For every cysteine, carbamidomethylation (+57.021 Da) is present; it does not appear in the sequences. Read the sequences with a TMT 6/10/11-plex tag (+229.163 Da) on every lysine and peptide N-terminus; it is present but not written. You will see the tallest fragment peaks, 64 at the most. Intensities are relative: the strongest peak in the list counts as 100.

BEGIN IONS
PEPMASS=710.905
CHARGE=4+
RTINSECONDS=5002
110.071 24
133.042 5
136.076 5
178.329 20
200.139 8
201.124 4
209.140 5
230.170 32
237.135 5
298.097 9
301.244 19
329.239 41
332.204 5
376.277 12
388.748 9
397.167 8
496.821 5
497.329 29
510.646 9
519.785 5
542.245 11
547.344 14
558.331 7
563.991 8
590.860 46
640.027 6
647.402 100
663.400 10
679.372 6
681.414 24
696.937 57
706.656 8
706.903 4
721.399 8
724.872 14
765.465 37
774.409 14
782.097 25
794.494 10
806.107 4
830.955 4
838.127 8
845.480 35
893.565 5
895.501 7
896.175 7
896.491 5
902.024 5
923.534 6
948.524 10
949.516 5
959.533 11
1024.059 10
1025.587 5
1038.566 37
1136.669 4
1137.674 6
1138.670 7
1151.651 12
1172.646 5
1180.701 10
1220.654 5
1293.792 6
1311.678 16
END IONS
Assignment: VPAPSIEDICHVLSTVCKK
Assignment confidence: firm
Alternatives: -
Molecular formula: C117[13C]12H217N28[15N]3O35S2
Calculated mass: 2839.5908 Da
Matched intensity: 82%
Backbone bonds with an ion: 15 of 18
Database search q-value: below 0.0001
Protein: Replication factor C subunit 3 (RFC3, P40938)
Species: Homo sapiens
Neutral mass: 2839.591 Da
Order taken from the database: P2-A3, P4-S5, C17-K18
Annotated peaks:
110.071: imm. H
133.042: imm. C(cam)
201.124: int(SI)
209.140: int(HV-CO)
230.170: intact tag
237.135: int(HV)
298.097: int(CH)
301.244: a1
329.239: b1
376.277: y1
397.167: int(CHV)
496.821: y4^2+
497.329: b3
510.646: y9^3+
542.245: int(PSIED)
547.344: y5^2+
563.991: y10^3+
590.860: y6^2+
640.027: y12^3+
647.402: y7^2+
663.400: b5-H2O
681.414: b5
696.937: y8^2+
724.872: b11^2+
765.465: y9^2+
774.409: b12^2+
782.097: y16^3+
794.494: b6
830.955: b13^2+
838.127: y18^3+
845.480: y10^2+
893.565: y3
902.024: y11^2+
923.534: b7
959.533: y12^2+
1024.059: y13^2+
1038.566: b8
1151.651: b9
1172.646: y16^2+
1293.792: y7
1311.678: b10

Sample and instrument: organism=Homo sapiens. Recorded for this sample: material: cultured cells. The digestion used trypsin. Spectra were acquired by HCD fragmentation; the instrument was Orbitrap Fusion Lumos.